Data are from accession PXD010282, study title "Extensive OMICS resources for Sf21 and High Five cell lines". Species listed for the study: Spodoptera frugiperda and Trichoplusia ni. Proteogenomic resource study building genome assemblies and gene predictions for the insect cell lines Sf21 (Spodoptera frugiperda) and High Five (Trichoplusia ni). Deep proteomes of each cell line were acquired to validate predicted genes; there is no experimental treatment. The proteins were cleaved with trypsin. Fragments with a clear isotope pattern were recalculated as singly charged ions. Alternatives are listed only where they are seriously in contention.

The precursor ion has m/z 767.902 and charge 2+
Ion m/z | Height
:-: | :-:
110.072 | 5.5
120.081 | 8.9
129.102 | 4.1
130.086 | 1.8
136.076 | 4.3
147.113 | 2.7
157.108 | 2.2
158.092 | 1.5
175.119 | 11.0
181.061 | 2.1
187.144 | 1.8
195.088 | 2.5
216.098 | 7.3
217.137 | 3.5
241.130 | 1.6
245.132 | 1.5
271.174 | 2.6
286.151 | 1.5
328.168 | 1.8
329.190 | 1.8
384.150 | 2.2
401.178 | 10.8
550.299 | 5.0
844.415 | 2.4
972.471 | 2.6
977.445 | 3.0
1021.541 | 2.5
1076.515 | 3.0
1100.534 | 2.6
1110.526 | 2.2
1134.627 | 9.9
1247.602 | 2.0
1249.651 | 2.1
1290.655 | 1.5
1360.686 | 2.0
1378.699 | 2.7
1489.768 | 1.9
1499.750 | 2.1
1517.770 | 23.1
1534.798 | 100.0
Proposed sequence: REDLTASAQQFLR
Confidence: 99%
Chemical formula: C65H107N21O22
Explained intensity: 67%
Cleavages seen: 9 of 12
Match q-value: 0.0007
Order not shown by the fragments: T5-A8
Peak labels: y1 (175.119) | y9 (1021.541) | y10 (1134.627) | y11 (1249.651) | y12 (1378.699) | b2 (286.151) | b3 (401.178) | b8 (844.415) | b9 (972.471) | b10 (1100.534) | b11 (1247.602) | b12 (1360.686) | y1-H2O (157.108) | y1-NH3 (158.092) | y2-NH3 (271.174) | b3-NH3 (384.150) | precursor (1534.798) | immonium F (120.081)